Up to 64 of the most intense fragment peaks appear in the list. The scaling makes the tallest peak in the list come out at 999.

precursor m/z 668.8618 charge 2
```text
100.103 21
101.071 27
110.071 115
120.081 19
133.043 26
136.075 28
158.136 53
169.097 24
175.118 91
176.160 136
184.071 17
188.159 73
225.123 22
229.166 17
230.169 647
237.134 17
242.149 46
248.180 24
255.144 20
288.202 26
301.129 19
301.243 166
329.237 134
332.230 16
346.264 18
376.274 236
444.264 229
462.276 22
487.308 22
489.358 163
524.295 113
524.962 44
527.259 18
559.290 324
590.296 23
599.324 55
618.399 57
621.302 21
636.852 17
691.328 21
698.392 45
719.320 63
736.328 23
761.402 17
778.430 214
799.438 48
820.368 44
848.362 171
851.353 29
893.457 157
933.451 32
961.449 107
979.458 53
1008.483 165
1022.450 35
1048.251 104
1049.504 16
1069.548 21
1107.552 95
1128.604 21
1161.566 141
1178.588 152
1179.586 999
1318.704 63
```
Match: (tmt)-VDDC(cam)ELK(tmt) 0.99
Calculated mass: 1335.7110 Da | Error: -1.5 ppm | Explained intensity: 50% | Bond coverage: 6 of 6 | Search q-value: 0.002 | From protein: EF-hand domain-containing protein (NEMVEDRAFT_v1g209417, A7SAV1) | Location: 58-64 | Observed mass: 1335.709 Da
What each peak is: 133.043: imm(C(cam)), 230.169: intact tag, 301.243: a1, 329.237: b1, 376.274: y1, 444.264: b2, 489.358: y2, 559.290: b3, 618.399: y3, 691.328: a4, 719.320: b4, 761.402: y4-NH3, 778.430: y4, 820.368: a5, 848.362: b5, 893.457: y5, 933.451: a6, 961.449: b6, 1008.483: y6

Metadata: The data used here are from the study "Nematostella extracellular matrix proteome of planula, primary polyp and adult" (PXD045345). Organism of origin: Nematostella vectensis. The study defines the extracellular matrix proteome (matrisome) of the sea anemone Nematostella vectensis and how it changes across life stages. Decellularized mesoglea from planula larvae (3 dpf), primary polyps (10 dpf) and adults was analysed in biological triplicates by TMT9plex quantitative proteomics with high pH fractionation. Recorded for this sample: material: decellularized mesoglea (extracellular matrix). The enzyme used for digestion was trypsin. Spectra were acquired on Q Exactive.